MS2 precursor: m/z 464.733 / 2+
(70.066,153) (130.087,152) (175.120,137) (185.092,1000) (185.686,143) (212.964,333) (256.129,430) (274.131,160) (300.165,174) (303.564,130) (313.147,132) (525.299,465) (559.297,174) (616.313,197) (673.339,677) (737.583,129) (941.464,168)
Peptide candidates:
  (+42.01)-AAAGGGGAAAGR	0.90
Modified residues: acetylation on the N-terminus | Calculated mass: 927.4522 Da | Share of listed intensity explained: 58% | Backbone bonds with an ion: 5 of 11 | Precursor neutral mass: 927.451 Da
Peak annotations: 175.120 -> y1+, 185.092 -> b2+, 256.129 -> b3+, 313.147 -> b4+, 559.297 -> y7+, 616.313 -> y8+, 673.339 -> y9+

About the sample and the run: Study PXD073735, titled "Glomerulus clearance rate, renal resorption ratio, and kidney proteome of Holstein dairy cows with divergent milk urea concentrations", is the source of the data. The analysed material came from Bos taurus. Sample conditions: strain: German Holstein; material: kidney cortex and medulla; medium: total mixed ration, 15% crude protein. Digestion of the proteins employed trypsin. What were the spectra measured on? Q Exactive HF.